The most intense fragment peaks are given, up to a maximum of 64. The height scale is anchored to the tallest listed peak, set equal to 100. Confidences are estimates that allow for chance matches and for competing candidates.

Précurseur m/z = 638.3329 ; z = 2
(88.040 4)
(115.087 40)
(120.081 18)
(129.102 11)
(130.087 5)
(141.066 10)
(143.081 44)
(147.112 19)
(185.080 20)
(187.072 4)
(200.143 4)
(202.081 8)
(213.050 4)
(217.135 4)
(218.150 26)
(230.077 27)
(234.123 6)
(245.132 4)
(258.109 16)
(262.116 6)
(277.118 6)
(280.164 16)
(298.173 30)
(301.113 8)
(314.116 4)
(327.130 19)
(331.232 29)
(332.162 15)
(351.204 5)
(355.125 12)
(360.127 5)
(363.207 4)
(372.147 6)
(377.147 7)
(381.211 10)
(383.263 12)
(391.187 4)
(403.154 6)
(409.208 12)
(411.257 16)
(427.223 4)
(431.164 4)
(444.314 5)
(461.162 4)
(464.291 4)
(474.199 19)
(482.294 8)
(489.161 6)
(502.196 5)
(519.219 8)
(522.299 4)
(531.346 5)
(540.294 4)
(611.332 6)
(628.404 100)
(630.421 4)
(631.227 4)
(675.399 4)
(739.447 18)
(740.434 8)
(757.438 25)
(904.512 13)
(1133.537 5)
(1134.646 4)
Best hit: AADNFEPSIIAK
Confidence in the match: 0.99
Mods: none | Mass error: +0.5 ppm | Intensity explained: 71% | Bonds covered: 10 of 11 | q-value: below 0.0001 | Species: Streptococcus pneumoniae | Precursor neutral mass: 1274.651 Da | Residues whose order the peaks leave open: none
Labelled peaks: 147.112 y1+ +K, 218.150 y2+ +A, 331.232 y3+ +I, 444.314 y4+ +I, 531.346 y5+ +S, 628.404 y6+ +P, 757.438 y7+ +E, 904.512 y8+ +F, 143.081 b2+ +AA, 258.109 b3+ +D, 372.147 b4+ +N, 519.219 b5+ +F, 129.102 y1-H2O+, 130.087 y1-NH3+, 739.447 y7-H2O+, 355.125 b4-NH3+, 502.196 b5-NH3+, 631.227 b6-NH3+, 115.087 a2+, 187.072 internal-AD, 202.081 internal-DN-CO, 230.077 internal-DN, 234.123 internal-NF-CO, 262.116 internal-NF, 277.118 internal-FE, 280.164 internal-PSI-H2O, 298.173 internal-PSI, 301.113 internal-ADN, 377.147 internal-DNF, 411.257 internal-PSII, 482.294 internal-PSIIA, 88.040 Imm-D, 120.081 Imm-F

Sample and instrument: Organisms in this study: Streptococcus pneumoniae TIGR4 and Streptococcus pneumoniae D39. Conditions of this sample: strain: D39; genotype: wild type; material: cell lysate; extract: size-exclusion fractions 4-5, >10 kDa, SDS-PAGE band. Cleavage enzyme: trypsin. Spectra from Q Exactive HF.